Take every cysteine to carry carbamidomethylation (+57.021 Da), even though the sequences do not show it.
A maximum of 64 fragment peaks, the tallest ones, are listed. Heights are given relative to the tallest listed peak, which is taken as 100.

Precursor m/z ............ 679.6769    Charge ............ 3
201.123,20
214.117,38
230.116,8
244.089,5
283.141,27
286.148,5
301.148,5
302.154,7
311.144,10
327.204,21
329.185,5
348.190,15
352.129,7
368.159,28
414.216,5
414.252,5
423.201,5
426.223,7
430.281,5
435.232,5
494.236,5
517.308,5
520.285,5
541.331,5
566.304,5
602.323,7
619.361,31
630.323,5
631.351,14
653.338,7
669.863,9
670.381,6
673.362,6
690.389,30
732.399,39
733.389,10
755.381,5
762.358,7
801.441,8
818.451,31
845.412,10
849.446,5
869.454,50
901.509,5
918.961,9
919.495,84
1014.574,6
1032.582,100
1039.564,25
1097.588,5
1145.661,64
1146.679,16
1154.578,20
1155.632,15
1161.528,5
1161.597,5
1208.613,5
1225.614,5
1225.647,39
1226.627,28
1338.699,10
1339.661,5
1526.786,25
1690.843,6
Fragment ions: 430.281 = y4, 517.308 = y5 +S, 631.351 = y6 +N, 732.399 = y7 +T, 869.454 = y8 +H, 435.232 = y8++, 1039.564 = y10 +GI, 520.285 = y10++, 1154.578 = y11 +D, 1225.614 = y12 +A, 1338.699 = y13 +I, 669.863 = y13++, 1526.786 = y15 +GM, 845.412 = y16++ +Y, 918.961 = y17++ +F, 201.123 = b2 +TV, 348.190 = b3 +F, 426.223 = y8-H2O++, 1208.613 = y12-NH3, 755.381 = y15-NH3++, 302.154 = int(GMI), 352.129 = int(YGM), 368.159 = int(FYG)
Likeliest peptide: TVFYGMIADGIHTNSAALR (secure)
Mods: none; Monoisotopic mass: 2036.0149 Da; Precursor error: -3.0 ppm; Share of listed intensity explained: 33%; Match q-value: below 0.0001

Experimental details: Sample source (organism): Oncorhynchus mykiss. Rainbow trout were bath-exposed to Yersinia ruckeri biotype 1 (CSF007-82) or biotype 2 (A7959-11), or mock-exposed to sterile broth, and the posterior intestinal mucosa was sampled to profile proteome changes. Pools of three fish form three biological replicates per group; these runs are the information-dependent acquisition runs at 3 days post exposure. Experimental condition: material: posterior intestinal mucosa; treatment: Yersinia ruckeri biotype 2 (A7959-11) bath exposure; time: 3 days post exposure; extract: FASP tryptic digest. Peptides were produced with trypsin as the protease. The measurements were made on TripleTOF 5600.